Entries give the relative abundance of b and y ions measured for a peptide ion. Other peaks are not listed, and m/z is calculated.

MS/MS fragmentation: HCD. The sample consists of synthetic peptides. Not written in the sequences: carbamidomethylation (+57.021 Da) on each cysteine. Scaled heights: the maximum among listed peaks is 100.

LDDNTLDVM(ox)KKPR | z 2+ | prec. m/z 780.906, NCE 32
175.119,32 y1
229.118,32 b2
272.172,100 y2
344.145,26 b3
400.267,58 y3
528.362,37 y4
559.236,37 b5
609.337,37 y10(2+)
666.851,63 y11(2+)
675.397,32 y5
724.364,32 y12(2+)
774.465,53 y6
889.492,79 y7
1002.576,53 y8
1103.624,32 y9

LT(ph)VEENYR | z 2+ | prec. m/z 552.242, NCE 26
175.119,4 y1
295.105,17 b2
338.182,5 y2
355.659,3 y5(2+)
405.193,5 y6(2+)
452.225,16 y3
523.216,2 b4
581.268,40 y4
710.310,100 y5
809.379,73 y6
990.393,9 y7

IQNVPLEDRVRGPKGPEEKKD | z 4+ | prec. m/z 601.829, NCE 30
134.045,4 y1
242.150,26 b2
262.140,13 y2
356.193,7 b3
390.235,4 y3
455.261,2 b4
499.283,1 y13(3+)
519.277,3 y4
537.625,2 y14(3+)
650.685,40 y17(3+)
672.360,3 b18(3+)
683.708,18 y18(3+)
715.059,5 b19(3+)
721.722,100 y19(3+)
748.421,4 y13(2+)
764.408,39 y20(3+)
975.524,11 y17(2+)

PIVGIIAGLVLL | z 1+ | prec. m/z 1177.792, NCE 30
211.144,26 b2
245.186,1 y2
310.213,30 b3
367.234,69 b4
480.318,100 b5
593.402,50 b6
664.439,27 b7
698.481,1 y7
721.461,59 b8
834.545,41 b9
933.613,19 b10
1046.697,3 b11